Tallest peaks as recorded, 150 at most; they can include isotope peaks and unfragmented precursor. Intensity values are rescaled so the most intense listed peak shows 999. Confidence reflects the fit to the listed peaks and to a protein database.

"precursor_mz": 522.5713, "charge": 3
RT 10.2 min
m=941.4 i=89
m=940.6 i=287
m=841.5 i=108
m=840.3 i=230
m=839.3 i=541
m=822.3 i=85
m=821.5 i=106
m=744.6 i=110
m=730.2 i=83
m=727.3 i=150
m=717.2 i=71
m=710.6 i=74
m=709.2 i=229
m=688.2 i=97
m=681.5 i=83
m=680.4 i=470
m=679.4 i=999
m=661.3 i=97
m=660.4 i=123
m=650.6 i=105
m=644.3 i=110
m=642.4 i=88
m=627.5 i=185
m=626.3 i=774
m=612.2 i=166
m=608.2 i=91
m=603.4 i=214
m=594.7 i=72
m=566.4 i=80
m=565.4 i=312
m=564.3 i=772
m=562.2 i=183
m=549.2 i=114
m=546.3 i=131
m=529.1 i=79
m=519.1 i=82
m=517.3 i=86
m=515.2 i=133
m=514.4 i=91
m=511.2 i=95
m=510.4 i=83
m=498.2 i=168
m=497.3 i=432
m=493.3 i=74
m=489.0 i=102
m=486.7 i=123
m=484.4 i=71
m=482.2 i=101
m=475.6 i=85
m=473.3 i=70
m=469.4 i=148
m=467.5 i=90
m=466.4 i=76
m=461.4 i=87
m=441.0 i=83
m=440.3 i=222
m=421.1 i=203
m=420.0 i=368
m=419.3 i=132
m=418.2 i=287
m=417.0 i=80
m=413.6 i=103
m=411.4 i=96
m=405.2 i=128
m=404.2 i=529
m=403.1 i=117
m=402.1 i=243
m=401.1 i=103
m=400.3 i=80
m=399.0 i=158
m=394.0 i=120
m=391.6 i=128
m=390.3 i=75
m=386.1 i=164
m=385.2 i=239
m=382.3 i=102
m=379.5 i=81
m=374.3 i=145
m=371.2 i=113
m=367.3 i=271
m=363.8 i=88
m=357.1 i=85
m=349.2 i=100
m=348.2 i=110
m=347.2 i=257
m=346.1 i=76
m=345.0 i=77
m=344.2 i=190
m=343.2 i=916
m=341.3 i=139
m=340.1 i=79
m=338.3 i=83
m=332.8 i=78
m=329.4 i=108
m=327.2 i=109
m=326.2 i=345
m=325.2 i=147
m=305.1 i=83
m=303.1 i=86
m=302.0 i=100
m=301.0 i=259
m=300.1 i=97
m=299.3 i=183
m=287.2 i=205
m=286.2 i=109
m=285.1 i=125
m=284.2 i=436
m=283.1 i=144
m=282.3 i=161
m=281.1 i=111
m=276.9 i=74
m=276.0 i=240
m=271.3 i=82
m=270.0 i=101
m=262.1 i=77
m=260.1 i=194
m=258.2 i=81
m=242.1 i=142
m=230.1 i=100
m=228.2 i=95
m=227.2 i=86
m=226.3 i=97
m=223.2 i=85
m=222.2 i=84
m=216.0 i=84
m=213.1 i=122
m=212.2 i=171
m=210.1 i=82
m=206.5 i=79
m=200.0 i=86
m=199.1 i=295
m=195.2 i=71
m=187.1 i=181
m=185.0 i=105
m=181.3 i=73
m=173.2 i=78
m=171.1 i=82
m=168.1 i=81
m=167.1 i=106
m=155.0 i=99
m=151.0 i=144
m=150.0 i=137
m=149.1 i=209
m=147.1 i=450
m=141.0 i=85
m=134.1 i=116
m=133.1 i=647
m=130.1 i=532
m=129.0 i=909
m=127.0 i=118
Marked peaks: y1-H2O (129.0); y1 (147.1); b2 (228.2); y2 (260.1); b3-H2O (325.2); b3-NH3 (326.2); y6++ (340.1); b3 (343.2); y3 (347.2); y4 (404.2); y4 isotope (405.2); y7++ (420.0); b4 (440.3); b5 (497.3); b5 isotope (498.2); y5-H2O (546.3); y5 (564.3); y5 isotope (565.4); y11++ (612.2); b6 (626.3); b6 isotope (627.5); y6 (679.4); y6 isotope (680.4); b7 (727.3); y7 (839.3); y7 isotope (840.3)
Peptide candidates:
- KVDPGETC[+57.0215]DC[+57.0215]GSIK (99%)
Mods: carbamidomethylation on C8 and carbamidomethylation on C10; Precursor error: +3.8 ppm; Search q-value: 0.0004

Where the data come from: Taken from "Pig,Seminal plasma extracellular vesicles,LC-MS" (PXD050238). Species sampled: Sus scrofa domesticus. Sample conditions: strain: Yorkshire; material: seminal plasma extracellular vesicles; extract: ultracentrifugation-isolated vesicles, urea lysis, FASP trypsin digest. The proteins underwent trypsin digestion. Recorded with HCD fragmentation (instrument: Orbitrap Fusion). Fragment m/z values are accurate only to about 0.5.